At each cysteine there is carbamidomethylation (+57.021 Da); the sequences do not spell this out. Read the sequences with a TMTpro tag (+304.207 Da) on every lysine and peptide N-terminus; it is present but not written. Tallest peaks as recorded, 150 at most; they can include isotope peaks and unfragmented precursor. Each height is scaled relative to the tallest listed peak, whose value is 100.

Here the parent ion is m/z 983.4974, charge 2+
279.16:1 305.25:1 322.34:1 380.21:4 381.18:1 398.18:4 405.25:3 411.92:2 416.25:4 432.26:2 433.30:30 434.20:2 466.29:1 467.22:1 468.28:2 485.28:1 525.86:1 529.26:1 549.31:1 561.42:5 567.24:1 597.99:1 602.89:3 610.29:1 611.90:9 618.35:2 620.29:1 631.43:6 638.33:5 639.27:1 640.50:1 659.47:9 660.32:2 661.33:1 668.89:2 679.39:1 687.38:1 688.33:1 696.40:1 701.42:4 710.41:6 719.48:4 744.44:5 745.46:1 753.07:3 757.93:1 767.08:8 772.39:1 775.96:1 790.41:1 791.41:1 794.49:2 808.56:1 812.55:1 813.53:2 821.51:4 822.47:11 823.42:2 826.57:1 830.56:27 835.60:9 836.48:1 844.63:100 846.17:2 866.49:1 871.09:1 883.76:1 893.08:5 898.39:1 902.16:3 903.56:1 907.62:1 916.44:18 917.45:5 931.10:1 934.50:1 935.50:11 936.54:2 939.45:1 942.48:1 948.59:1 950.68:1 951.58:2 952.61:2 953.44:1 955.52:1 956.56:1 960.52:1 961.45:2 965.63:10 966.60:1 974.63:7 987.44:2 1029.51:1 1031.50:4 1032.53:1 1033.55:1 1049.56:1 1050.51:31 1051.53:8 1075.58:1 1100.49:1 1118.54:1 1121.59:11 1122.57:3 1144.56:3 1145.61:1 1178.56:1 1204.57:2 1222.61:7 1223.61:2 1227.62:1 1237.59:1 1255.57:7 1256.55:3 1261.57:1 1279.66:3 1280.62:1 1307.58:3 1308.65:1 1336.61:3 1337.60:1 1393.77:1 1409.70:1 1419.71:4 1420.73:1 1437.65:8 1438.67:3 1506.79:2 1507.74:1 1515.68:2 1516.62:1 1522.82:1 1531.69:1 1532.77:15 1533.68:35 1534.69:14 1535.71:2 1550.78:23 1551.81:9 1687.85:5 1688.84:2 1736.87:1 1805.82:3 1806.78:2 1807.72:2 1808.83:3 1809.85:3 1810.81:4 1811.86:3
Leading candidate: QPEYLDATGGTLHPY [firm, 99%]
Monoisotopic mass: 1964.9804 Da | Share of listed intensity explained: 65% | Bond coverage: 12 of 14 | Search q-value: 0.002 | Protein: Chromodomain-helicase-DNA-binding protein 4 (CHD4, Q14839) | Residues: 715-729 | Order not fixed by the main ion series: P2-E3, P14-Y15
Matched peaks: y3-H2O (398.18), a1 (405.25), y3 (416.25), b1 (433.30), b1 isotope (434.20), a3 (631.43), b3 (659.47), b3 isotope (660.32), y7 (744.44), y7 isotope (745.46), b4 (822.47), b4 isotope (823.42), b13-H2O^2+ (835.60), b13^2+ (844.63), y9 (916.44), b5 (935.50), b5 isotope (936.54), parent-H2O^2+ (974.63), y10 (1031.50), b6 (1050.51), b6 isotope (1051.53), b7 (1121.59), b7 isotope (1122.57), y11 (1144.56), y11 isotope (1145.61), b8 (1222.61), b8 isotope (1223.61), b9 (1279.66), b9 isotope (1280.62), y12 (1307.58), y12 isotope (1308.65), b10 (1336.61), b10 isotope (1337.60), b11-H2O (1419.71), b11 (1437.65), b11 isotope (1438.67), b12-H2O (1532.77), y14 (1533.68), y14 isotope (1534.69), b12 (1550.78), b12 isotope (1551.81), b13 (1687.85), b13 isotope (1688.84)

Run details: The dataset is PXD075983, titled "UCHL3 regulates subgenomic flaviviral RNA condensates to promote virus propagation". Species sampled: Homo sapiens. Biotin-labelled proteins captured on streptavidin magnetic beads, eluted by boiling, digested, TMT labelled, peptides fractionated; LC-MS/MS on Q Exactive Orbitrap. Experimental condition: strain: HEK293; material: streptavidin pulldown of cell lysate; extract: biotinylated proteins (BASU proximity labelling, streptavidin enrichment); mixed conditions: ZIKV sfRNA-BoxB or control RNA motif, Zika virus or mock infection. Cleavage enzyme: trypsin. The instrument in this experiment was Q Exactive HF; ions were fragmented by CID. Fragments were measured at unit resolution, so match them within 0.5 m/z.